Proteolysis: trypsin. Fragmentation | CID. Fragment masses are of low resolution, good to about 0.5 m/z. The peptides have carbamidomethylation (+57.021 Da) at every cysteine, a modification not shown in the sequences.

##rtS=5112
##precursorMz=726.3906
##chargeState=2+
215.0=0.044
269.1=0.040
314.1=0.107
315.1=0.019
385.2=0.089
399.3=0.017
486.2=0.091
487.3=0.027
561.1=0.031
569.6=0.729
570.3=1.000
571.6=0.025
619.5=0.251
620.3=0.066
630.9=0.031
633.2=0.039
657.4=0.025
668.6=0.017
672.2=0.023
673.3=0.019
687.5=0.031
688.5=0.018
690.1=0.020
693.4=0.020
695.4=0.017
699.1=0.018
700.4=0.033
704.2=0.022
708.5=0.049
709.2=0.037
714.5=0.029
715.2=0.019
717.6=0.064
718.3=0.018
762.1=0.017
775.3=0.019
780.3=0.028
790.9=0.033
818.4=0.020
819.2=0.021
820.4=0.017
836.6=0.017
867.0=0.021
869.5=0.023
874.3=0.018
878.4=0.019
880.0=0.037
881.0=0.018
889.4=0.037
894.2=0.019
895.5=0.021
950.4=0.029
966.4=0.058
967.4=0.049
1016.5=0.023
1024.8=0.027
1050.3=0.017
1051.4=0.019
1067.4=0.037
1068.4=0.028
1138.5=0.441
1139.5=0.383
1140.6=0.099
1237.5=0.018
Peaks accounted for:
385.2,y3
486.2,y4
633.2,y5
780.3,y6
1138.5,y9
569.6,y9^2+
619.5,y10^2+
215.0,b2
314.1,b3
672.2,b6
819.2,b7
966.4,b8
1067.4,b9
487.3,y4 isotope
1068.4,b9 isotope
1139.5,y9 isotope
Peptide call: DVVPFNFFTPLR (0.99)
Modifications: none
Formula: C71H102N16O17
Precursor mass error: +4.0 ppm
Explained intensity: 51%
Cleavages seen: 6 of 11
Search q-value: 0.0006
Neutral mass: 1450.767 Da
Order taken from the database: D1-V2, P4-N6, P10-R12